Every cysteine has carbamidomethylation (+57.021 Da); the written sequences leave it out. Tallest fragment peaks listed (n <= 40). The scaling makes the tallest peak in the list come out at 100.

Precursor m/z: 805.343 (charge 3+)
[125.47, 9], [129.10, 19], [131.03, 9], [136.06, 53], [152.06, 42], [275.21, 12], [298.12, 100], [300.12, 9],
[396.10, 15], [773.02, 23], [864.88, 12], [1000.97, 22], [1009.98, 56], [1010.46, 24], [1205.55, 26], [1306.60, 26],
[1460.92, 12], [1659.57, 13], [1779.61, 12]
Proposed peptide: S[Phospho]PMSTNSSVHTGSDVEQDAEKK (0.50)
Precursor neutral mass: 2413.007 Da
Peak assignments:
129.10  y1-H2O
275.21  y2
298.12  b3-H3PO4
396.10  b3
1000.97  y19-H2O²⁺
1009.98  y19²⁺
1205.55  y11
1306.60  y12

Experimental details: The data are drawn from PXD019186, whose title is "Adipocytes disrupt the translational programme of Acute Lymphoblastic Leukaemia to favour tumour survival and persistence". The origin of the sample is Homo sapiens. Experimental condition: strain: Nalm-6; material: leukaemia cells isolated from co-culture; health: acute lymphoblastic leukaemia; medium: RPMI 1640 with 10% FBS; extract: phosphopeptides (TiO2 enrichment). The proteins were cleaved with trypsin. Acquisition instrument: Q Exactive.